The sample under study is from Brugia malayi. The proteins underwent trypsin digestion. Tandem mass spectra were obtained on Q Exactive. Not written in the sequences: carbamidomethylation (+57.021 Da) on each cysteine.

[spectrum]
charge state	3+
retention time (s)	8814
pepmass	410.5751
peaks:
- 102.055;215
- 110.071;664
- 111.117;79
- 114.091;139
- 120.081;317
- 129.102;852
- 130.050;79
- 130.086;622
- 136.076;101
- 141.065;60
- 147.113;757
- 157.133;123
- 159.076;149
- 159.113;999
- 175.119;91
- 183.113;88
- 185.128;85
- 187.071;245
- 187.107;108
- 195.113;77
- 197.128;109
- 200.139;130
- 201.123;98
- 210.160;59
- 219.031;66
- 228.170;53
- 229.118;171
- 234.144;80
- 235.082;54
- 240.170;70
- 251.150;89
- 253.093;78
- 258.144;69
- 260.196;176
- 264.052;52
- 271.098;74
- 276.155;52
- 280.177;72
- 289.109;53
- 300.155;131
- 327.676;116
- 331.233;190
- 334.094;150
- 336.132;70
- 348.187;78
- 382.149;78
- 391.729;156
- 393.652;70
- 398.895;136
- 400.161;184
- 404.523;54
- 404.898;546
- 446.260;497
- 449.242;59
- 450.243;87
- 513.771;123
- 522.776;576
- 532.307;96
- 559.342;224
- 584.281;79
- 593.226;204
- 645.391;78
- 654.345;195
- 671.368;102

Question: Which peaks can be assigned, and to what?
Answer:
147.113,y1 +K
260.196,y2 +L
331.233,y3 +A
446.260,y4 +D
559.342,y5 +I
280.177,y5++
129.102,b2++ +KK
671.368,b6
450.243,b8++ +ID
130.086,y1-NH3
240.170,b2-NH3
654.345,b6-NH3
327.676,b6-NH3++
404.898,parent-NH3+++
300.155,int GEI
102.055,E immonium

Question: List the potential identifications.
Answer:
#1 KKVEGEIDALK - 99%

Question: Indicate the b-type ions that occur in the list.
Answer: b2, b6 and b8.